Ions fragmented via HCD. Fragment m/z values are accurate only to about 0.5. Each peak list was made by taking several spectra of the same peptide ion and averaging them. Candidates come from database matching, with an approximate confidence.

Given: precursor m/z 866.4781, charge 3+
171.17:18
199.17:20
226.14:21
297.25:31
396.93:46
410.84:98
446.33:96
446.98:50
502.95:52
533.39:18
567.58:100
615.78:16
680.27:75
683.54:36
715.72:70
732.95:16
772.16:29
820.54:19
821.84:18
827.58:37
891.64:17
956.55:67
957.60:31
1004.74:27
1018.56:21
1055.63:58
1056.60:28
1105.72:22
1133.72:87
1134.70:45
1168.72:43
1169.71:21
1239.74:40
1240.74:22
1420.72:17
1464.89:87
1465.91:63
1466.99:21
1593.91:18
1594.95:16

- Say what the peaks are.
  y5 (533.39); y7 (827.58); y8 (956.55); y9 (1055.63); y10 (1168.72); y11 (1239.74); y13 (1464.89); y13^2+ (732.95); y14 (1593.91); b6 (683.54); b7 (820.54); b7^2+ (410.84); b8 (891.64); b8^2+ (446.33); b9 (1004.74); b9^2+ (502.95); b10 (1133.72); b10^2+ (567.58); b11^2+ (615.78); b13^2+ (715.72); b14^2+ (772.16); b15^2+ (821.84); a10 (1105.72); b12^2+ or y6 (680.27); y8 isotope (957.60); y9 isotope (1056.60); b10 isotope (1134.70); y10 isotope (1169.71); y11 isotope (1240.74); y13 isotope (1465.91); y14 isotope (1594.95)

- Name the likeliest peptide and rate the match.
  RVIVNTHAIEPQALVEFFGTLSR
Chance of being right: 0.99